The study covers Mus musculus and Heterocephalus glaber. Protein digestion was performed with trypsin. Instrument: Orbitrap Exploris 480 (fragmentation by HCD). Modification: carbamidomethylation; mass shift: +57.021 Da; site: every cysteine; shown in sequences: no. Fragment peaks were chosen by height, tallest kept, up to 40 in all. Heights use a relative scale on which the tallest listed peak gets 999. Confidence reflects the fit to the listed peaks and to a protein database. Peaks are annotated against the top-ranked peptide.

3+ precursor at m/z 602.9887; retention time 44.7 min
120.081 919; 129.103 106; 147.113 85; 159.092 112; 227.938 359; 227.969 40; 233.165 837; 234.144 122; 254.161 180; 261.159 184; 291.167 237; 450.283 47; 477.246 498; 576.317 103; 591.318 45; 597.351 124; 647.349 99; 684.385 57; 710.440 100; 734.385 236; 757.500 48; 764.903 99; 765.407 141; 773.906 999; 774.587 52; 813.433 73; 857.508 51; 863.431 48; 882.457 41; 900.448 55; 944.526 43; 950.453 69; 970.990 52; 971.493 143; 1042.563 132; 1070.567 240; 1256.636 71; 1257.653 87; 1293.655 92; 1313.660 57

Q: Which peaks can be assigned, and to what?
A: y1 = 147.113 | y2 = 234.144 | y3 = 291.167 | y4 = 477.246 | y5 = 576.317 | y6 = 647.349 | y7 = 734.385 | y8 = 863.431 | y9 = 950.453 | y12 = 1293.655 | y14²⁺ = 773.906 | b2 = 261.159 | b6 = 710.440 | b7 = 857.508 | b8 = 944.526 | y1-H2O = 129.103 | y14-H2O²⁺ = 764.903 | a2 = 233.165 | internal-PR = 254.161 | internal-PRPV = 450.283 | internal-PRPVF = 597.351 | internal-PRPVFS = 684.385 | immonium F = 120.081 | immonium W = 159.092 | y14-H2O²⁺ isotope = 765.407

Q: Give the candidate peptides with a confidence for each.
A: FLPRPVFSQ[Deamidated]SAVWGSK
Assignment confidence: almost certain, 99%

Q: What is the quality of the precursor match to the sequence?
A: theoretical_mz=602.9894; error=-1.2 ppm.

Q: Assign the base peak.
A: The signal at m/z 773.906 corresponds to y14²⁺, namely the last 14 residues (PRPVFSQSAVWGSK), charge 2+.